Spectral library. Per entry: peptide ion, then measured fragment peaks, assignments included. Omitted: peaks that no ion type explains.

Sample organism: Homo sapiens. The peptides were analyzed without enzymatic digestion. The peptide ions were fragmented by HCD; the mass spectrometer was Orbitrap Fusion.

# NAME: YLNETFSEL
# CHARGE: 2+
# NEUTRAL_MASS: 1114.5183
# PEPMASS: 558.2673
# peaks
1) 84.044 (25%) immonium E-H2O
2) 86.096 (100%) immonium L/I
3) 102.055 (28%) immonium E
4) 120.081 (34%) immonium F
5) 132.102 (86%) y1
6) 136.076 (42%) immonium Y
7) 189.087 (10%) internal SE-CO
8) 199.071 (12%) internal SE-H2O
9) 217.082 (26%) internal SE
10) 226.082 (7%) internal NE-H2O
11) 243.134 (35%) y2-H2O
12) 244.093 (15%) internal NE
13) 249.160 (23%) a2
14) 261.145 (11%) y2
15) 277.155 (11%) b2
16) 327.130 (14%) internal NET-H2O
17) 345.141 (7%) internal NET
18) 348.177 (21%) y3
19) 391.198 (8%) b3
20) 495.245 (10%) y4
21) 520.241 (13%) b4
22) 549.261 (13%) precursor-H2O 2+
23) 596.294 (10%) y5
24) 603.278 (7%) b5-H2O
25) 621.288 (14%) b5
26) 750.345 (10%) b6-H2O
27) 751.336 (8%) b6-NH3
28) 768.355 (21%) b6
29) 837.378 (10%) b7-H2O
30) 838.368 (8%) b7-NH3
31) 855.386 (11%) b7
32) 966.420 (17%) b8-H2O
33) 967.411 (18%) b8-NH3
34) 984.430 (41%) b8
Confidence: 99%